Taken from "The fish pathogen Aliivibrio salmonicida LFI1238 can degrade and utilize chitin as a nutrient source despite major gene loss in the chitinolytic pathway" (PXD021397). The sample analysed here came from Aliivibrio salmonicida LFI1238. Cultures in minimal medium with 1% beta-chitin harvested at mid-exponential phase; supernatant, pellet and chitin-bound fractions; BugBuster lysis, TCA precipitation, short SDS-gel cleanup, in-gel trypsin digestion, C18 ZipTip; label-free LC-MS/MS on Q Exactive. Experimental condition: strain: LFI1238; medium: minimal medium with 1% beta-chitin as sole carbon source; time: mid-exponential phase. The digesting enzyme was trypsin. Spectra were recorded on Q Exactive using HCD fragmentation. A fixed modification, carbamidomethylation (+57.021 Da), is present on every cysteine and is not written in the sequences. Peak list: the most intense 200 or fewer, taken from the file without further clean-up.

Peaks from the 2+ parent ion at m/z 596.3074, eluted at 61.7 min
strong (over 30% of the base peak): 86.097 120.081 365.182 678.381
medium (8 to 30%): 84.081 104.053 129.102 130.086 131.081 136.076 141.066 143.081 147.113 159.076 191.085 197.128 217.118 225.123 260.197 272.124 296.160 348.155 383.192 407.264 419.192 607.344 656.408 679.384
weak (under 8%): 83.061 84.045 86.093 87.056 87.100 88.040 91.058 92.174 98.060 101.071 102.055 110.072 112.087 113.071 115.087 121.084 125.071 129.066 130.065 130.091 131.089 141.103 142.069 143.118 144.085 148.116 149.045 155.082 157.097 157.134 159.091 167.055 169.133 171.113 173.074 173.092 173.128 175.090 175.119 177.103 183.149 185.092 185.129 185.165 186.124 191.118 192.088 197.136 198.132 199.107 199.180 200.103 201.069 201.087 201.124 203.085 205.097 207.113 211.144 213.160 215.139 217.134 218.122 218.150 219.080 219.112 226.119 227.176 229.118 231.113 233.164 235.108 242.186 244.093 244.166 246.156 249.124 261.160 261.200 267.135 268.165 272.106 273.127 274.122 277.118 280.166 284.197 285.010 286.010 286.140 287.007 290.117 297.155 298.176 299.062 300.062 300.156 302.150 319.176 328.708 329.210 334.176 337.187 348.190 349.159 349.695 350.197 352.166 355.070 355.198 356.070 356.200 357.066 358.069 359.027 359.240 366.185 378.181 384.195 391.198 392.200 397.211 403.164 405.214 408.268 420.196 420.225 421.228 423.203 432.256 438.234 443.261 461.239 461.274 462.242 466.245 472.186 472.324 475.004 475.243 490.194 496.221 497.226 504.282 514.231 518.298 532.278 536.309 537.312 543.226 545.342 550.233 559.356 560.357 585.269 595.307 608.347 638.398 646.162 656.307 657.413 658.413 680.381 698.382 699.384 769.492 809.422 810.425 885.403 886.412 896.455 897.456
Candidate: (-17.03)-QLASMAAEFIK (0.99)
Precursor error: -0.3 ppm
Intensity explained: 71%
Cleavages seen: 9 of 10
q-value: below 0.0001
Protein match: Peptidase B (Aminopeptidase B) (pepB, B6EGY2)
Location: 125-135
Precursor neutral mass: 1190.600 Da
Order taken from the database: Q1-L2
Marked peaks: 86.097 is immonium L/I, 120.081 is immonium F, 365.182 is b4-H2O, 678.381 is y6, 147.113 is y1, 131.081 is AS-CO internal, 383.192 is b4, 104.053 is immonium M, 143.081 is AA internal, 607.344 is y5, 141.066 is AS-H2O internal, 130.086 is y1-NH3, 197.128 is a2, 129.102 is y1-H2O, 260.197 is y2, 679.384 is y6 isotope, 159.076 is AS internal, 84.081 is immonium K-NH3, 296.160 is b3, 348.155 is AEF internal, 407.264 is y3, 191.085 is SM-CO internal, 272.124 is AAE internal, 419.192 is AAEF internal, 225.123 is b2, 809.422 is y7, 496.221 is b5-H2O, 201.087 is AE internal, 268.165 is a3, 608.347 is y5 isotope, 355.198 is a4, 84.045 is a1, 87.100 is immonium L/I isotope, 536.309 is y4, 366.185 is b4-H2O isotope, 896.455 is y8, 219.080 is SM internal, 102.055 is immonium E, 233.164 is FI-CO internal, 810.425 is y7 isotope, 277.118 is EF internal, 207.113 is b2-H2O, 514.231 is b5, 121.084 is immonium F isotope, 384.195 is b4 isotope, 272.106 is ASM-H2O internal, 290.117 is ASM internal, 461.239 is AEFI internal, 408.268 is y3 isotope, 420.196 is AAEF internal isotope, 897.456 is y8 isotope, 532.278 is y10-NH3++, 185.129 is LA internal, 585.269 is b6, 157.134 is LA-CO internal, 274.122 is MAA internal, 403.164 is MAAE internal, 203.085 is MA internal, 115.087 is AA-CO internal, 148.116 is y1 isotope, 497.226 is b5-H2O isotope, 201.069 is SM-H2O internal, 101.071 is immonium Q, 518.298 is y4-H2O, 175.090 is MA-CO internal, 537.312 is y4 isotope, 261.200 is y2 isotope, 173.092 is AE-CO internal, 249.124 is EF-CO internal, 656.307 is b7, 144.085 is AA internal isotope, 242.186 is y2-H2O, 273.127 is AAE internal isotope, 475.243 is y9-H2O++, 261.160 is FI internal, 405.214 is y7++, 192.088 is SM-CO internal isotope, 349.159 is AEF internal isotope, 198.132 is a2 isotope, 142.069 is AS-H2O internal isotope, 356.200 is a4 isotope, 131.089 is y1-NH3 isotope, 462.242 is AEFI internal isotope